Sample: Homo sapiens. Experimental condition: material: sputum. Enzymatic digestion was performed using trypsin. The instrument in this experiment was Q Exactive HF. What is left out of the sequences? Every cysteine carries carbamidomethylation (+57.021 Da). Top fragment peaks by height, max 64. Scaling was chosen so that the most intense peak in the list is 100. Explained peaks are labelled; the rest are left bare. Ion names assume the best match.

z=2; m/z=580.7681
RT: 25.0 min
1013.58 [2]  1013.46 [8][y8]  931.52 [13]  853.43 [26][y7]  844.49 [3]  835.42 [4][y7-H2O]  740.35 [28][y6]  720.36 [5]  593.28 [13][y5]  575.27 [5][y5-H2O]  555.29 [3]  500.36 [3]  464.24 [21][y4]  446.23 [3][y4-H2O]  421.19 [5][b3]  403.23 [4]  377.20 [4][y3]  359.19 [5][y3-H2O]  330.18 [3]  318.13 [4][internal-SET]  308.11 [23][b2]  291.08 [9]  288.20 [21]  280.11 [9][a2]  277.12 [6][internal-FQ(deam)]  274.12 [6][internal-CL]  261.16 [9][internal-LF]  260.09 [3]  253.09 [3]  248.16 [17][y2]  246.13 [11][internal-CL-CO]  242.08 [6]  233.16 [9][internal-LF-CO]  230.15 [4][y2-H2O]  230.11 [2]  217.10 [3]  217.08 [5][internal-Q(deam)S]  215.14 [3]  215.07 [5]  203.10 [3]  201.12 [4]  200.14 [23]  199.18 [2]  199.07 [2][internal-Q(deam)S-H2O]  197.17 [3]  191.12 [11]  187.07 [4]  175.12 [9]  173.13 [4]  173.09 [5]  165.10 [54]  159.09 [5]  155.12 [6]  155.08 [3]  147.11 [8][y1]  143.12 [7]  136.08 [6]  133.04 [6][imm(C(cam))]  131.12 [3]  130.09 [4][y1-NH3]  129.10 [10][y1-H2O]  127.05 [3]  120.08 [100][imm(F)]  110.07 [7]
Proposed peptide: FCLFQ(deam)SETK
Confidence in the match: 99%
Competing matches: none close
Mods: deamidation on Q5
Elemental formula: C52H77N11O17S
Mass error: -0.3 ppm
Cleavages seen: 8 of 8
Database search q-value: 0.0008
Species: Homo sapiens
Order not fixed by the main ion series: none